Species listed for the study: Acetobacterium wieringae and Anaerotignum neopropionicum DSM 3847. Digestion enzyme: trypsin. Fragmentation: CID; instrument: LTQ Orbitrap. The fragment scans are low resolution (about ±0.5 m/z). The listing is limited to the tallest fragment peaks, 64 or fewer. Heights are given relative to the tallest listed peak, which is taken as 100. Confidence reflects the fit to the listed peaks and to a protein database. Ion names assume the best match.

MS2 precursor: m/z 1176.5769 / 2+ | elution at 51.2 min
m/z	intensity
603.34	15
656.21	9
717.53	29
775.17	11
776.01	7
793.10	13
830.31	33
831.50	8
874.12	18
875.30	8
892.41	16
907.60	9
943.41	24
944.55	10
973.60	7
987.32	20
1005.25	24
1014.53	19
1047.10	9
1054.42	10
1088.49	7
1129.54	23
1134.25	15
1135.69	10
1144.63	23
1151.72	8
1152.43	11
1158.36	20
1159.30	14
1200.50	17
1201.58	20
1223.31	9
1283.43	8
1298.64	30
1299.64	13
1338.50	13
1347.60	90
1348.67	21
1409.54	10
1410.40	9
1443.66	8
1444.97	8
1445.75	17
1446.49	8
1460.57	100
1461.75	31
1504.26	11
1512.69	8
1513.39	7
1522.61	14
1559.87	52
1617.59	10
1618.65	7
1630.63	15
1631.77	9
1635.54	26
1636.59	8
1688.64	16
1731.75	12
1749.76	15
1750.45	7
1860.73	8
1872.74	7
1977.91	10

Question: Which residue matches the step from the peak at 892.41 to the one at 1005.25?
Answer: The step is 112.84; leucine or isoleucine (L/I) has residue mass 113.08 and matches it.

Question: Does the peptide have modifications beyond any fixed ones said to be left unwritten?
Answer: Yes. Modification entry: oxidation on M1 and oxidation on M11.

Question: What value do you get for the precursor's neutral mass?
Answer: Computed: 2351.139 Da. Method: (m/z − 1.00728) × 2.

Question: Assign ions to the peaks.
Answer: 1460.57 y13; 1347.60 y12; 1559.87 y14; 830.31 y7; 1461.75 y13 iso1; 717.53 y6; 1635.54 b16; 943.41 y8; 1005.25 b10; 1129.54 y10; 1348.67 y12 iso1; 987.32 b10-H2O; 1014.53 y9; 874.12 b9-H2O; 1200.50 y11; 892.41 b9; 1749.76 b17; 1630.63 y15; 603.34 y5; 1134.25 b11-H2O; 1522.61 b15; 1338.50 b13; 793.10 b8; 1731.75 y16 or b17-H2O; 1152.43 b11; 775.17 b8-H2O; 1977.91 b19; 1409.54 b14; 1617.59 b16-H2O; 944.55 y8 iso1; 1631.77 y15 iso1; 1223.31 b12; 1410.40 b14 iso1; 1636.59 b16 iso1; 1860.73 y17; 1443.66 y13-NH3; 875.30 b9-H2O iso1; 831.50 y7 iso1; 1618.65 b16-H2O iso1

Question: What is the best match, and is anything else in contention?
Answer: M[Oxidation]ASADETAVIM[Oxidation]ADALLNDLDLK [99%]